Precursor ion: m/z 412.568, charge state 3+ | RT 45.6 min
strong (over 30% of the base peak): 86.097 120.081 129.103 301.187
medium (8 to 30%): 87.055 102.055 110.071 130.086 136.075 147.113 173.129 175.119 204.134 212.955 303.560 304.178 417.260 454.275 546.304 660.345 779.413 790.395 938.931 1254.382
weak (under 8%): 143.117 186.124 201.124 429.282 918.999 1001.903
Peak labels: 147.113 is y1 | 204.134 is y2 | 301.187 is y3 | 429.282 is y4 | 304.178 is b2 | 417.260 is b3 | 546.304 is b4 | 660.345 is b5 | 129.103 is y1-H2O | 130.086 is y1-NH3 | 186.124 is y2-H2O | 790.395 is b6-NH3 | 86.097 is imm(L/I) | 87.055 is imm(N) | 102.055 is imm(E) | 120.081 is imm(F)
Hits: {"RFLENFKPGK": 0.99}
PTMs: none
Chemical formula: C58H90N16O14
Share of listed intensity explained: 71%
Species: Bos taurus
Precursor neutral mass: 1234.682 Da
Residues the ladder does not order: R1-F2

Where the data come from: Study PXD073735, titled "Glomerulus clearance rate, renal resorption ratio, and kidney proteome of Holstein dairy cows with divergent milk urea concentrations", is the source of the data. This one is from Bos taurus. Sample details: strain: German Holstein; material: kidney cortex and medulla; medium: total mixed ration, 15% crude protein. Proteins were cut into peptides with trypsin. What were the spectra measured on? Q Exactive HF.